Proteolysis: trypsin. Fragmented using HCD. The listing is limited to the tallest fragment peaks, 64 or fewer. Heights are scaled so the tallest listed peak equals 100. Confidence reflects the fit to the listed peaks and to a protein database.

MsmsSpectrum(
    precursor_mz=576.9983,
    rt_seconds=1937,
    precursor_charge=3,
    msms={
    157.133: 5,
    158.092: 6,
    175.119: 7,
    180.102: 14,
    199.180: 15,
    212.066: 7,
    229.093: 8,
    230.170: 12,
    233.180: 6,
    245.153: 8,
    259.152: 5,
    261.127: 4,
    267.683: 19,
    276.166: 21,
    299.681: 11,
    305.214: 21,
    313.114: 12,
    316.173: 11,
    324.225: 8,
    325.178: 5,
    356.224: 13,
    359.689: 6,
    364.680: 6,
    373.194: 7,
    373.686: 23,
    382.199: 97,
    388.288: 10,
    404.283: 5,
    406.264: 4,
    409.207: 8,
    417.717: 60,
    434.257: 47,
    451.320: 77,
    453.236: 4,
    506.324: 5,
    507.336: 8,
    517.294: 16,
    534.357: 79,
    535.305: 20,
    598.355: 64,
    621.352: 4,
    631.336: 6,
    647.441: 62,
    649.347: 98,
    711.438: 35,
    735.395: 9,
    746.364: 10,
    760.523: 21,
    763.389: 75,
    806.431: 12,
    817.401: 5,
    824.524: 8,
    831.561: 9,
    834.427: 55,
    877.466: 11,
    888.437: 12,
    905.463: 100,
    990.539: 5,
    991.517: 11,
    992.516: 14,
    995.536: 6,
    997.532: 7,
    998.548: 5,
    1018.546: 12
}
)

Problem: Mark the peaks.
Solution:
* 229.093 = internal NN
* 261.127 = internal IM(+15.99)
* 267.683 = y2-CH4SO++
* 299.681 = y2++
* 305.214 = whole tag
* 324.225 = y3-CH4SO++
* 356.224 = y3++
* 406.264 = a1
* 434.257 = b1
* 451.320 = y1
* 517.294 = b2-H2O
* 534.357 = y2-CH4SO
* 535.305 = b2
* 598.355 = y2
* 621.352 = a3
* 631.336 = b3-H2O
* 647.441 = y3-CH4SO
* 649.347 = b3
* 711.438 = y3
* 735.395 = a4
* 746.364 = b4-NH3
* 760.523 = y4-CH4SO
* 763.389 = b4
* 806.431 = a5
* 817.401 = b5-NH3
* 824.524 = y4
* 831.561 = y5-CH4SO
* 834.427 = b5
* 877.466 = a6
* 888.437 = b6-NH3
* 905.463 = b6
* 1018.546 = b7

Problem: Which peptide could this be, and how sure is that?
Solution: (+304.21)-ETNNAAIIM(+15.99)K(+304.21) (prob. 0.99)

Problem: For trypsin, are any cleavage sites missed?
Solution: None present.